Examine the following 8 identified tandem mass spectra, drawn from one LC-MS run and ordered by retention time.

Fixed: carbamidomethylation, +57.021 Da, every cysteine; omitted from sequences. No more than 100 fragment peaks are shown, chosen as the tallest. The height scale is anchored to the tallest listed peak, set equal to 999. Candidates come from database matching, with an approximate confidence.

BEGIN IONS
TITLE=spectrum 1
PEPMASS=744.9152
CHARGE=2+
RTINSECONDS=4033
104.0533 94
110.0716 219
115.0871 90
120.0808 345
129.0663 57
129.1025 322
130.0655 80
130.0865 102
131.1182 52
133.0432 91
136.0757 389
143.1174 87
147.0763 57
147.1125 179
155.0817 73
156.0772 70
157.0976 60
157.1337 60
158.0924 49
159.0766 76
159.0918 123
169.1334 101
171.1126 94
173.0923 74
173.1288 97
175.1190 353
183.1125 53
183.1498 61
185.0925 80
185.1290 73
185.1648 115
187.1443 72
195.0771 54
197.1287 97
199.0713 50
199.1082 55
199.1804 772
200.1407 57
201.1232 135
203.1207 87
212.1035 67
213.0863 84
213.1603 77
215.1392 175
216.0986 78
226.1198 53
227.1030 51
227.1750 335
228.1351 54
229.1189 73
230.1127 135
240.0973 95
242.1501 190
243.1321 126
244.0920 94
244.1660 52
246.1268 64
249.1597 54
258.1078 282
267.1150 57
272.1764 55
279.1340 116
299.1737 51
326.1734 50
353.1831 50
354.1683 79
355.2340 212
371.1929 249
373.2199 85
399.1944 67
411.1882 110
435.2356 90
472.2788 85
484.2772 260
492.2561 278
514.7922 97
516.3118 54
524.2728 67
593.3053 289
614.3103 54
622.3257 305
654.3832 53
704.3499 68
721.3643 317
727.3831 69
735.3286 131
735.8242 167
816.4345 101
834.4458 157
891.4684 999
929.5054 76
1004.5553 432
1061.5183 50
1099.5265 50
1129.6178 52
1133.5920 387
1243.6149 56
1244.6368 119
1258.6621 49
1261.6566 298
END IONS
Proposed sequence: IIQELGLQTGPYR at M+1
Match confidence: firm, 99%
Other contenders: none close
PTMs: none | Taxon: Giardia intestinalis | Order not shown by the fragments: P11-Y12
Peak labels: Imm-Y 136.0757; LG-CO internal 143.1174; GP internal 155.0817; y(1)-NH3 158.0924; TG internal 159.0766; LG internal 171.1126; y(1) 175.1190; a(2) 199.1804; QT-H2O internal 212.1035; EL-CO internal 215.1392; b(2) 227.1750; QT internal 230.1127; QE-H2O internal 240.0973; IQ internal 242.1501; EL internal 243.1321; QE internal 258.1078; GLQ internal 299.1737; IQE-H2O internal 353.1831; b(3) 355.2340; IQE internal 371.1929; y(3) 435.2356; b(4) 484.2772; y(4) 492.2561; y(5) 593.3053; y(11)-H2O(2+) 622.3257; b(6) 654.3832; y(6) 721.3643; y(7)-H2O 816.4345; y(7) 834.4458; y(8) 891.4684; y(9) 1004.5553; y(10) 1133.5920; y(11)-NH3 1244.6368; y(11) 1261.6566

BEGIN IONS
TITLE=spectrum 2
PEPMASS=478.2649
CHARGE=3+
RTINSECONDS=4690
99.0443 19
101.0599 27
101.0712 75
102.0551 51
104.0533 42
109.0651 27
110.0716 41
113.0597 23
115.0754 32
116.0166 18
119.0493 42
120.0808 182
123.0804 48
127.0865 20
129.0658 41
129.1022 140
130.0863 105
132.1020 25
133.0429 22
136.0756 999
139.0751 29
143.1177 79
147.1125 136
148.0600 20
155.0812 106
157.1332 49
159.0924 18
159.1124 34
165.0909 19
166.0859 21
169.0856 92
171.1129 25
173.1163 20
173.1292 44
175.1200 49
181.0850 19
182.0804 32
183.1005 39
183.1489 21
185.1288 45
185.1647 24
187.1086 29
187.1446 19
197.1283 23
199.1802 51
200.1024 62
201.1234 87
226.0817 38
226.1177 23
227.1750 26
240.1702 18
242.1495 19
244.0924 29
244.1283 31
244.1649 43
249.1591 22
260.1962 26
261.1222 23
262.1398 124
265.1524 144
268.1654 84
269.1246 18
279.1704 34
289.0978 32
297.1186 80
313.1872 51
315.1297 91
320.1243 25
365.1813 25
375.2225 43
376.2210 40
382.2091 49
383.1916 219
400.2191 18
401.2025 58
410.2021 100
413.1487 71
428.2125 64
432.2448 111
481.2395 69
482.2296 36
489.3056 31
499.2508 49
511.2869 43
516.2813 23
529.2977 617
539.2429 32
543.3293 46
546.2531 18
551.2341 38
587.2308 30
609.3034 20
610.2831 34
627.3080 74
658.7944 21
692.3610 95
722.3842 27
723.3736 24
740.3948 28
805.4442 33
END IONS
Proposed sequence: ENALAKLYPGLDK at M+1
Match confidence: good, 90%
Other contenders: none close
PTMs: none | Taxon: Giardia intestinalis | Order not shown by the fragments: E1-N2
Peak labels: a(1) 102.0551; PG-CO internal 127.0865; y(1)-H2O 129.1022; y(1)-NH3 130.0863; Imm-Y 136.0756; GL-CO internal 143.1177; y(1) 147.1125; PG internal 155.0812; AL-CO internal 157.1332; GL internal 171.1129; AL internal 185.1288; b(2)-H2O 226.0817; b(2) 244.0924; y(2)-H2O 244.1283; YP internal 261.1222; y(2) 262.1398; y(5)(2+) 265.1524; PGL internal 268.1654; b(3)-H2O 297.1186; b(3) 315.1297; y(3) 375.2225; PGLD internal 383.1916; a(4) 400.2191; b(4)-H2O 410.2021; b(4) 428.2125; y(4) 432.2448; b(5)-H2O 481.2395; b(5) 499.2508; y(5)-H2O 511.2869; y(5) 529.2977; y(6) 692.3610; y(7) 805.4442

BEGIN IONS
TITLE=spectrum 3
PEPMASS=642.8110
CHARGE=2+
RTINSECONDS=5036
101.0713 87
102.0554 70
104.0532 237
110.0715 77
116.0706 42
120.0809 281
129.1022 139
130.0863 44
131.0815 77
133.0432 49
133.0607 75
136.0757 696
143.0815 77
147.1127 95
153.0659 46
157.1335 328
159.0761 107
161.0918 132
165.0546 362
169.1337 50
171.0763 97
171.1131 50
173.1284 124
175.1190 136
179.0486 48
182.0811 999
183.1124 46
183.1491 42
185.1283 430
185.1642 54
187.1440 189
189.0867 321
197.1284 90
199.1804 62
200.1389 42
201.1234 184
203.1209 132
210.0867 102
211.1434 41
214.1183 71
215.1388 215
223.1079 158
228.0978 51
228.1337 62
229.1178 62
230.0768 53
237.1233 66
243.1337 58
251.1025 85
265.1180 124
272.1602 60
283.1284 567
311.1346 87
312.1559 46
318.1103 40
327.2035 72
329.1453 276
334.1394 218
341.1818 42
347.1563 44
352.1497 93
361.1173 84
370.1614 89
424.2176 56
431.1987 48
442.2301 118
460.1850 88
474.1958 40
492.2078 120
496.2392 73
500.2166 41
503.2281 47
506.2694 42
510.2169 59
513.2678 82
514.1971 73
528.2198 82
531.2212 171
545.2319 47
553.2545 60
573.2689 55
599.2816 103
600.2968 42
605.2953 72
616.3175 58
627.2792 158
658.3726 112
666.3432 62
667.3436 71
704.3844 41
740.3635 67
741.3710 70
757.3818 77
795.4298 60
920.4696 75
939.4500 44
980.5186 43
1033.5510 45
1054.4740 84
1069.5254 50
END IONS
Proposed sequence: IAMDNVLGTSTY
Match confidence: firm, 99%
Other contenders: none close
PTMs: none | Mass error: +0.5 ppm | Taxon: Giardia intestinalis | Specificity: one end was not made by the enzyme | Order not shown by the fragments: I1-A2, M3-D4, V6-L7, G8-T9
Peak labels: Imm-M 104.0532; Imm-Y 136.0757; a(2) 157.1335; y(1) 182.0811; b(2) 185.1283; y(2)-H2O 265.1180; LGT internal 272.1602; y(2) 283.1284; AMD internal 318.1103; NVL internal 327.2035; DNV internal 329.1453; GTST internal 347.1563; y(3)-H2O 352.1497; MDN internal 361.1173; y(3) 370.1614; b(4) 431.1987; DNVL internal 442.2301; MDNV internal 460.1850; y(5)-H2O 510.2169; y(5) 528.2198; b(5) 545.2319; b(6)-NH3 627.2792; b(7)-NH3 740.3635; b(7) 757.3818

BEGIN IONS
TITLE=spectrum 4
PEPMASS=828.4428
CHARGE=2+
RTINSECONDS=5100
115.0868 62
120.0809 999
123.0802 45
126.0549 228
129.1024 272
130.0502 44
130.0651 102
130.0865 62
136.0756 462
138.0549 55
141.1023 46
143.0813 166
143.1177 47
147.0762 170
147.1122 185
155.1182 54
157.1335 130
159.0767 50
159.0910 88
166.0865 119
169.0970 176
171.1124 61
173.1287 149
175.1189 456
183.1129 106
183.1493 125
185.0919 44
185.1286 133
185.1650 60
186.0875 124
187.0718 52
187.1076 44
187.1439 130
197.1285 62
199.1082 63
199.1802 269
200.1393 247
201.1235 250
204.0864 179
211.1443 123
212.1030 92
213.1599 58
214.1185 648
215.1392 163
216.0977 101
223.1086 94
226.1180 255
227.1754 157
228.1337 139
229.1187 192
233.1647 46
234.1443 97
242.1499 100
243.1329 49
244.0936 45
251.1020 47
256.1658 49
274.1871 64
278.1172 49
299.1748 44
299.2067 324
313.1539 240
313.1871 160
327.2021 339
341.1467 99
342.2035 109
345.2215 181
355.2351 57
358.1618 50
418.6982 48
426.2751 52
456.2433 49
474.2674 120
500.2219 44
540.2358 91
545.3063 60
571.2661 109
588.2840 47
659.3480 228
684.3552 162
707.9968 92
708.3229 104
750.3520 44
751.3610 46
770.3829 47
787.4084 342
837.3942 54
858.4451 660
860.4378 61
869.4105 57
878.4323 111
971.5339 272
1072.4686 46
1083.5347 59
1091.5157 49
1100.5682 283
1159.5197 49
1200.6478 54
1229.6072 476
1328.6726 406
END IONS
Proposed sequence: AAAIVEELAQNAEAVR at M+1
Match confidence: firm, 99%
Other contenders: none close
PTMs: none | Taxon: Giardia intestinalis | Order not shown by the fragments: none
Peak labels: a(2) 115.0868; b(2) 143.0813; y(1) 175.1189; b(3) 214.1185; AAI internal 256.1658; y(2) 274.1871; a(4) 299.2067; LAQ internal 313.1871; b(4) 327.2021; IVE internal 342.2035; y(3) 345.2215; AAIV internal 355.2351; VEE internal 358.1618; b(5) 426.2751; y(4) 474.2674; y(5) 545.3063; y(6) 659.3480; b(7) 684.3552; y(7)-NH3 770.3829; y(7) 787.4084; y(8) 858.4451; y(9) 971.5339; y(10)-NH3 1083.5347; y(10) 1100.5682; y(11) 1229.6072; y(12) 1328.6726

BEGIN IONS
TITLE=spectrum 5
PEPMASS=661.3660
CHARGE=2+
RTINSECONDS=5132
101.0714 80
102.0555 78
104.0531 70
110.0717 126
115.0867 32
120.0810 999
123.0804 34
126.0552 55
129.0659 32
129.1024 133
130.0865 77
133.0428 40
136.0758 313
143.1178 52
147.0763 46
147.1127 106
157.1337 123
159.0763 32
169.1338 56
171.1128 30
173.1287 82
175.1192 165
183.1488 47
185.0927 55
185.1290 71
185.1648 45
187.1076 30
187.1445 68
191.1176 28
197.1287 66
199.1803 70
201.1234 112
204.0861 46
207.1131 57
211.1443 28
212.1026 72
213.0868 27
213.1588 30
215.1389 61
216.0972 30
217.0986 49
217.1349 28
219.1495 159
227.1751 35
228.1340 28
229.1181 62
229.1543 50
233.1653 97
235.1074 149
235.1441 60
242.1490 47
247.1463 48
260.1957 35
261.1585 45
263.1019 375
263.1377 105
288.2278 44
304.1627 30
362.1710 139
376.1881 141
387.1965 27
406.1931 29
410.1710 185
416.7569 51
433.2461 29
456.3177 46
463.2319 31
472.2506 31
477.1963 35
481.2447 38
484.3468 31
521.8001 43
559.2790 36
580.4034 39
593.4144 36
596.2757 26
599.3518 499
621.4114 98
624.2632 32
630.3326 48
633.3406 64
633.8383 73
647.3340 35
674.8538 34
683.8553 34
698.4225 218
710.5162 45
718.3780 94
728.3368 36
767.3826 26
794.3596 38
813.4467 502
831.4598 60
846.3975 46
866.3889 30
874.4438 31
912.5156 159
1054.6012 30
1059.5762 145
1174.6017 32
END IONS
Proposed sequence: IFDLIALQSGDK at M+2
Match confidence: firm, 99%
Other contenders: none close
PTMs: none | Taxon: Giardia intestinalis | Order not shown by the fragments: I1-F2, L7-Q8, S9-D11
Peak labels: Imm-Q 101.0714; Imm-F 120.0810; y(1)-H2O 129.1024; y(1)-NH3 130.0865; y(1) 147.1127; a(2) 233.1653; b(2) 261.1585; b(3) 376.1881; y(4) 406.1931; y(6) 647.3340; y(7) 718.3780; y(8)-H2O 813.4467; y(8) 831.4598; y(10) 1059.5762

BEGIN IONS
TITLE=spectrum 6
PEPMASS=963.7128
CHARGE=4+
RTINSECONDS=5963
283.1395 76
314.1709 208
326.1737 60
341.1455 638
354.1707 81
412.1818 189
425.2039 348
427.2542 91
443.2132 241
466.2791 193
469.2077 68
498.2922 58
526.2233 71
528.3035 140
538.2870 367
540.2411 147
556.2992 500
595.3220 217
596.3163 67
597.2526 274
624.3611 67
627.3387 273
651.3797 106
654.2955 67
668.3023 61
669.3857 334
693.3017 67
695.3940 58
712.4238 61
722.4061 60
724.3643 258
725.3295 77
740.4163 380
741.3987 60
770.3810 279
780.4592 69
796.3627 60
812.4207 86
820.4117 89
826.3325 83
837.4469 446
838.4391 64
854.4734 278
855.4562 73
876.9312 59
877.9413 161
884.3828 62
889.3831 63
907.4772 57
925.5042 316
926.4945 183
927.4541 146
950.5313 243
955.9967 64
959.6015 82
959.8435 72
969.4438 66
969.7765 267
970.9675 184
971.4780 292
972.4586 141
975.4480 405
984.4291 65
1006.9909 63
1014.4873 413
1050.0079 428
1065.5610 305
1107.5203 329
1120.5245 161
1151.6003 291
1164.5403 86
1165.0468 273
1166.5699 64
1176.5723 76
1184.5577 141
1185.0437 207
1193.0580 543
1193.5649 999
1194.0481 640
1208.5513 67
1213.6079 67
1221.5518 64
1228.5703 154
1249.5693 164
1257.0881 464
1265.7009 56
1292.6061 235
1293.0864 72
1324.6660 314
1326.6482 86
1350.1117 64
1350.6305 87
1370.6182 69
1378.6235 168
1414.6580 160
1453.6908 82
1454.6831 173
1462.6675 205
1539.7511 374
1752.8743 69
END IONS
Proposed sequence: ELEALLAGGAPAGDAGAGNDASSTNVSQMQDILEEYKR at M+3
Match confidence: firm, 99%
Other contenders: none close
PTMs: none | Taxon: Giardia intestinalis | Order not shown by the fragments: E1-A4, P11-A12, N25-V26, S27-Q28, M29-Q30, Y36-R38
Peak labels: GGAP internal 283.1395; LEA internal 314.1709; PAGD internal 341.1455; b(3)-H2O 354.1707; PAGDA internal 412.1818; b(4)-H2O 425.2039; LEAL internal 427.2542; b(4) 443.2132; y(3) 466.2791; PAGDAG internal 469.2077; a(5) 528.3035; b(5)-H2O 538.2870; b(5) 556.2992; y(4) 595.3220; b(6)-H2O 651.3797; b(6) 669.3857; a(7) 712.4238; b(7)-H2O 722.4061; y(5) 724.3643; b(7) 740.4163; y(12)(2+) 770.3810; y(6)-NH3 820.4117; y(6) 837.4469; b(9) 854.4734; y(14)(2+) 876.9312; b(10)-H2O 907.4772; b(10) 925.5042; y(15)(2+) 927.4541; y(7) 950.5313; y(16)(2+) 970.9675; y(28)(3+) 975.4480; y(17)(2+) 1014.4873; y(18)(2+) 1050.0079; y(8) 1065.5610; y(19)(2+) 1107.5203; y(20)(2+) 1164.5403; y(20)(2+) 13C 1165.0468; y(9)-NH3 1176.5723; y(21)-NH3(2+) 1184.5577; y(21)(2+) 1193.0580; y(21)(2+) 13C 1193.5649; y(22)(2+) 1228.5703; y(23)(2+) 1257.0881; y(24)(2+) 1292.6061; y(10) 1324.6660; y(25)(2+) 1350.1117; y(26)(2+) 1378.6235; y(28)-H2O(2+) 1453.6908; y(28)(2+) 1462.6675; y(12) 1539.7511; y(14) 1752.8743

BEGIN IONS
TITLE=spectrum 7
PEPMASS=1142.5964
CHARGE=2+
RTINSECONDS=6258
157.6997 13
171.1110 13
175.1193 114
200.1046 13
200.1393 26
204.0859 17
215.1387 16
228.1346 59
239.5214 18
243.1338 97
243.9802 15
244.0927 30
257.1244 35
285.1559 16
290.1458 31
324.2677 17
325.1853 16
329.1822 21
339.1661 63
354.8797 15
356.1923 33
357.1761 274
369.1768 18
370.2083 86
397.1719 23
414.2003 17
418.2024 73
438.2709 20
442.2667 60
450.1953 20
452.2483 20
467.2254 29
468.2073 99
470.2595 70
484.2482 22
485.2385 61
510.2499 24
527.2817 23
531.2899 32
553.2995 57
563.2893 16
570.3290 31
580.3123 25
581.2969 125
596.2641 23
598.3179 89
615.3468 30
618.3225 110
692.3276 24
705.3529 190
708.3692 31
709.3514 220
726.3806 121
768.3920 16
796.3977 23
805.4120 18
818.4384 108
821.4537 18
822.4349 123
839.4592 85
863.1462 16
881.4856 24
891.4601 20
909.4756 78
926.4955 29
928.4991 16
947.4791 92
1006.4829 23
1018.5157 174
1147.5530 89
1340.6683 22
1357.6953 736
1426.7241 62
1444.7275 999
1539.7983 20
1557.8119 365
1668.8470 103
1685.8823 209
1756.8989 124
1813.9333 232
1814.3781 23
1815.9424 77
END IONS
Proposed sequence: IENLGAQISPLEAELSSLQDR at M+1
Match confidence: firm, 99%
Other contenders: none close
PTMs: none | Taxon: Giardia intestinalis | Order not shown by the fragments: I1-E2, P10-L11
Peak labels: LG internal 171.1110; y(1) 175.1193; AQ internal 200.1046; NL-CO internal 200.1393; a(2) 215.1387; NL internal 228.1346; b(2) 243.1338; EN internal 244.0927; GAQ internal 257.1244; NLG internal 285.1559; y(2) 290.1458; a(3) 329.1822; b(3)-H2O 339.1661; NLGA internal 356.1923; b(3) 357.1761; LGAQ internal 370.2083; ENLG internal 414.2003; y(3) 418.2024; a(4) 442.2667; b(4)-H2O 452.2483; b(4) 470.2595; b(5)-NH3 510.2499; b(5) 527.2817; y(4) 531.2899; b(6)-H2O 580.3123; b(6)-NH3 581.2969; b(6) 598.3179; y(5) 618.3225; y(6) 705.3529; b(7)-H2O 708.3692; b(7)-NH3 709.3514; b(7) 726.3806; y(7) 818.4384; b(8)-H2O 821.4537; b(8)-NH3 822.4349; b(8) 839.4592; b(9)-NH3 909.4756; b(9) 926.4955; y(8) 947.4791; y(9) 1018.5157; y(10) 1147.5530; y(12)-NH3 1340.6683; y(12) 1357.6953; y(13)-H2O 1426.7241; y(13) 1444.7275; y(14)-H2O 1539.7983; y(14) 1557.8119; y(15)-NH3 1668.8470; y(15) 1685.8823; y(16) 1756.8989; y(17) 1813.9333

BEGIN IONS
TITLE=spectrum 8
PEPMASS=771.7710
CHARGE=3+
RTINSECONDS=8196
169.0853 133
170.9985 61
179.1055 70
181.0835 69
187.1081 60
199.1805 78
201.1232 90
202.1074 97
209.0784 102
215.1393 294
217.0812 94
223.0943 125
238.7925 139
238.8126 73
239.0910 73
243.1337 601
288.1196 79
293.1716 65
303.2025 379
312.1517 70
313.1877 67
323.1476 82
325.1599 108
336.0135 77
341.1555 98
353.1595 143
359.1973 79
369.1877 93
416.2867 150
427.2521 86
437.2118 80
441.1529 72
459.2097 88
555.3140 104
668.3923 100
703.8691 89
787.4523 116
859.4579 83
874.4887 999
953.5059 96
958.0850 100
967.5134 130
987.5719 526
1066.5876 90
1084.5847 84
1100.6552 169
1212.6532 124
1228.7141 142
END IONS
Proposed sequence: LEIAQLTDTVQLLSEELIGVK at M+1
Match confidence: firm, 99%
Other contenders: none close
PTMs: none | Taxon: Giardia intestinalis | Order not shown by the fragments: L1-E2, I3-A4, T7-V10, E15-L17, G19-K21
Peak labels: TV internal 201.1232; a(2) 215.1393; TD internal 217.0812; b(2) 243.1337; y(3) 303.2025; IAQ internal 313.1877; y(4) 416.2867; b(4) 427.2521; LSEE internal 459.2097; b(5) 555.3140; b(6) 668.3923; y(7) 787.4523; y(8) 874.4887; b(9)-H2O 967.5134; y(9) 987.5719; b(10) 1084.5847; y(10) 1100.6552; b(11) 1212.6532; y(11) 1228.7141

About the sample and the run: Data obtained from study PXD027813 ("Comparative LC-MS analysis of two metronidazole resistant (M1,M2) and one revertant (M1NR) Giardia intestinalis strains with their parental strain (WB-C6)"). Source organism: Giardia lamblia ATCC 50803. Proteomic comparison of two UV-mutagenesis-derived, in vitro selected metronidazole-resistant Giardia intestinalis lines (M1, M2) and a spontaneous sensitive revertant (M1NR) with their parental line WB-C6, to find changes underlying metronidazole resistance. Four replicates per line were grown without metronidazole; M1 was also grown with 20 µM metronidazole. Recorded for this sample: material: trophozoite cells; medium: TYI-S-33; strain: WB-C6; genotype: parental, metronidazole sensitive. Digestion enzyme: trypsin. Spectra were acquired by HCD fragmentation; the instrument was Q Exactive Plus.